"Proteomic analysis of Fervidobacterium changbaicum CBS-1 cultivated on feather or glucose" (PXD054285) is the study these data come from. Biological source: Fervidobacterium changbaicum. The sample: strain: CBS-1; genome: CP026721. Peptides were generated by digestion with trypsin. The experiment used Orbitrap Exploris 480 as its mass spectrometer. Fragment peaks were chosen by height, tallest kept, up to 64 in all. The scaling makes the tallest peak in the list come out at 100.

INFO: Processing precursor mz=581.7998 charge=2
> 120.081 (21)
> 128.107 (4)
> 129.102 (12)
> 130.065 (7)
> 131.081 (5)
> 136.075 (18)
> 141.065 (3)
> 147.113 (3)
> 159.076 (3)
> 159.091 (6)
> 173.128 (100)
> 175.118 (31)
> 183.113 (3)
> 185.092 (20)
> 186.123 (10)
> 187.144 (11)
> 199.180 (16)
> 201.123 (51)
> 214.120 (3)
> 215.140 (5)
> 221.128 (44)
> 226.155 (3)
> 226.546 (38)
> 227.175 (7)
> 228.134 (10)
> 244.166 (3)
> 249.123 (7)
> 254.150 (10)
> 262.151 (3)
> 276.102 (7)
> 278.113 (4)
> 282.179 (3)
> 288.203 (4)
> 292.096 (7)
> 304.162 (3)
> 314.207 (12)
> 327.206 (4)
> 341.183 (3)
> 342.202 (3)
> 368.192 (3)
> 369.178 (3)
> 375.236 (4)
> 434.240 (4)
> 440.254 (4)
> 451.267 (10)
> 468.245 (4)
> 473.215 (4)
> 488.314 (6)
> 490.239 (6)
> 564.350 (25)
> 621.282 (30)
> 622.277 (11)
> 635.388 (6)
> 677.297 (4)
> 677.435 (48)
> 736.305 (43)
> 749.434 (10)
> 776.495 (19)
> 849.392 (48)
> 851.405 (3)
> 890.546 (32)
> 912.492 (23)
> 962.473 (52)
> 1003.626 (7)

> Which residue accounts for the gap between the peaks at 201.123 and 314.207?
Gap: 113.084 | Match: leucine or isoleucine (L/I) | Residue mass: 113.084

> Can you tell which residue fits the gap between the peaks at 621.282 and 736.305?
The difference is 115.023, which corresponds to aspartate (D), residue mass 115.027.

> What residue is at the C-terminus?
Arginine (R).

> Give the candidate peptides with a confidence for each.
SIILDMWER
Probability correct: 99%

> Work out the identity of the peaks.
| m/z | ion |
|---|---|
| 159.091 | W immonium |
| 173.128 | a2 |
| 175.118 | y1 |
| 183.113 | b2-H2O |
| 199.180 | int(II-CO) |
| 201.123 | b2 |
| 227.175 | int(II) |
| 304.162 | y2 |
| 314.207 | b3 |
| 342.202 | int(ILD) |
| 473.215 | y3-NH3 |
| 490.239 | y3 |
| 621.282 | y4 |
| 736.305 | y5 |
| 849.392 | y6 |
| 962.473 | y7 |
Likely interfering peptide: GTLNVILYLR, charge 2, m/z 581.35; its peaks: b2 159.076, y2 288.203, y3 451.267, y4 564.350, y5 677.435, y7 890.546, y8 1003.626